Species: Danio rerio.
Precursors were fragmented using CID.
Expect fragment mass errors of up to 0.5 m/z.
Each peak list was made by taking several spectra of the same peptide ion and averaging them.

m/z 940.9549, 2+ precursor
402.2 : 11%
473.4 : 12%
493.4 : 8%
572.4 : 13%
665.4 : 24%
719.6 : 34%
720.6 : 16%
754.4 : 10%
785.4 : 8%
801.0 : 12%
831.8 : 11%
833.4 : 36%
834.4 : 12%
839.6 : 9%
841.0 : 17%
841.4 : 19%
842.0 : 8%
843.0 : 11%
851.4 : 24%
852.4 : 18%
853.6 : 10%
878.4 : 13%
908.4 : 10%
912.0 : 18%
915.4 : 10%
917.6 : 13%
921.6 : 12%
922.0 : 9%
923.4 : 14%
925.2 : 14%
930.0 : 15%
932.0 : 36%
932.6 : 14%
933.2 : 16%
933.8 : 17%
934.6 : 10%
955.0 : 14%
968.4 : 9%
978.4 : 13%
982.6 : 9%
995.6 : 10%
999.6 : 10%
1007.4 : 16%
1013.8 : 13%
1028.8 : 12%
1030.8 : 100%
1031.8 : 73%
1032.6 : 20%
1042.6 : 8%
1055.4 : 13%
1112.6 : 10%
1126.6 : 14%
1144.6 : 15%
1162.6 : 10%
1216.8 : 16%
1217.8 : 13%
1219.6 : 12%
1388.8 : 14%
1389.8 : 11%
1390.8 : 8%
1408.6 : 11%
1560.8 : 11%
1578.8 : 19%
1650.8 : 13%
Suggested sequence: AEYEGDGEPTIFVAVAGR, firm
Mods: none
Formula: C83H125N21O29
Explained intensity: 53%
Backbone bonds with an ion: 10 of 17
Residues whose order the peaks leave open: A1-E2, Y3-E4, G5-D6, G7-E8, T10-I11, A16-R18
Peak assignments: 1030.8: y10; 1031.8: y10+i; 833.4: b8-H2O; 932.0: precursor-H2O(2+); 719.6: y7; 851.4: b8; 665.4: b6; 1578.8: b15; 933.8: y9; 841.0: y16(2+); 720.6: y7+i; 1216.8: y12; 1144.6: b11-H2O; 1388.8: y14; 572.4: y6; 1217.8: y12+i; 473.4: y5; 834.4: b8-H2O+i; 1408.6: b13; 1389.8: y14+i; 402.2: y4; 1560.8: b15-H2O; 1162.6: b11; 493.4: b4